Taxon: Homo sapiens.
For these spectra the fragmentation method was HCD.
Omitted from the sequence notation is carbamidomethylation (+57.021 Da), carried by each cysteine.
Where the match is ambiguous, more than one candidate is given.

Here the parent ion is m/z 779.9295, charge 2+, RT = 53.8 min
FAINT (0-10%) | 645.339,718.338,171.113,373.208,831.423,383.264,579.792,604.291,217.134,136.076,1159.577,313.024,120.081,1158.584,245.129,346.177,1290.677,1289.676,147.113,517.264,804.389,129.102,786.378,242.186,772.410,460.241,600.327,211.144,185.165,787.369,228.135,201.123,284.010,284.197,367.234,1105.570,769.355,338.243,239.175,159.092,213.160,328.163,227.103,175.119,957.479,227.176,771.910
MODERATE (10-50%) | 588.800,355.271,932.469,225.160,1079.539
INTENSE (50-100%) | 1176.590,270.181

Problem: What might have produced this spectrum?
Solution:
  LGVLPFTLNSGSPEK - almost certain, 99%

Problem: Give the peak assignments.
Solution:
imm F: 120.081
y_1-H2O: 129.102
y_1: 147.113
b_2: 171.113
int VL-CO: 185.165
int LP: 211.144
int VL: 213.160
int PF-CO: 217.134
int PE: 227.103
int LN: 228.135
a_3: 242.186
int PF: 245.129
b_3: 270.181
int PFT-H2O: 328.163
int PFT: 346.177
a_4: 355.271
int GVLP: 367.234
y_3: 373.208
b_4: 383.264
y_4: 460.241
y_5: 517.264
y_11-H2O++: 579.792
y_11++: 588.800
y_6: 604.291
y_12++: 645.339
y_7: 718.338
y_8: 831.423
y_9: 932.469
y_10: 1079.539
y_11-H2O: 1158.584
y_11: 1176.590
y_12: 1289.676
y_12 M+1: 1290.677

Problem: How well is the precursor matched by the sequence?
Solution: The error is +2.7 ppm, given a calculated m/z of 779.9274.

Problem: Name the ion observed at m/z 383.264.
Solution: Identity of m/z 383.264: b_4 - the first 4 residues (LGVL), charge 1+.

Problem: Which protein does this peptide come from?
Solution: Condensin-2 complex subunit D3 (NCAPD3, P42695), residues 1373 to 1387.